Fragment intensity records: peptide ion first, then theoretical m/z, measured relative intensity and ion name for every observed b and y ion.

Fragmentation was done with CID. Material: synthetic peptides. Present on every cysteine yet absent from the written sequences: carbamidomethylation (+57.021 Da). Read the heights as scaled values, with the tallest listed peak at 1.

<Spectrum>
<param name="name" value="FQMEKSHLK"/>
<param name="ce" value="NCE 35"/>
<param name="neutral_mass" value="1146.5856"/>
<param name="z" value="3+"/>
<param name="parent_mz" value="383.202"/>
<mz>147.113 199.132 242.648 260.197 276.134 306.695 332.660 371.216 397.256 407.175 436.737 444.705 484.288 500.766 501.247 536.217 612.383 664.312 741.425 751.344 872.466 888.403</mz>
<rel>0.04 0.01 0.07 0.05 0.31 0.07 0.01 0.04 0.02 0.02 1.00 0.04 0.16 0.23 0.20 0.03 0.06 0.01 0.03 0.01 0.01 0.01</rel>
<annotation>"y1" "y3²⁺" "y4²⁺" "y2" "b2" "y5²⁺" "b5²⁺" "y6²⁺" "y3" "b3" "y7²⁺" "b7²⁺" "y4" "y8²⁺" "b8²⁺" "b4" "y5" "b5" "y6" "b6" "y7" "b7"</annotation>
</Spectrum>

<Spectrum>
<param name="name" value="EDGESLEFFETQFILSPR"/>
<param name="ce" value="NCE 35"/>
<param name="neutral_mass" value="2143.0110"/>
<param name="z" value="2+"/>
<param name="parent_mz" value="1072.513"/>
<mz>359.204 472.288 585.372 631.257 732.440 757.388 860.499 907.368 950.478 961.547 1007.991 1054.436 1090.589 1183.479 1237.658 1284.527 1384.726 1412.585 1513.769 1559.654 1785.822 1899.949 1969.907</mz>
<rel>0.14 0.06 0.15 0.02 0.27 0.02 0.08 0.10 0.13 0.20 0.02 1.00 0.39 0.04 0.37 0.02 0.25 0.09 0.15 0.12 0.18 0.10 0.03</rel>
<annotation>"y3" "y4" "y5" "b6" "y6" "y12²⁺" "y7" "b8" "y16²⁺" "y8" "y17²⁺" "b9" "y9" "b10" "y10" "b11" "y11" "b12" "y12" "b13" "b15" "y16" "b17"</annotation>
</Spectrum>

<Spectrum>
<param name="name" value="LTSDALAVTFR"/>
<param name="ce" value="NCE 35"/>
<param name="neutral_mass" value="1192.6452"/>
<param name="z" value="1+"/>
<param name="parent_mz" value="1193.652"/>
<mz>417.198 423.235 488.235 522.303 593.341 601.319 672.356 706.425 771.425 777.462 872.472 892.489 979.521 1019.541 1080.568</mz>
<rel>0.01 0.02 0.01 0.02 0.02 0.01 0.02 0.02 0.02 1.00 0.01 0.03 0.02 0.01 0.01</rel>
<annotation>"b4" "y3" "b5" "y4" "y5" "b6" "b7" "y6" "b8" "y7" "b9" "y8" "y9" "b10" "y10"</annotation>
</Spectrum>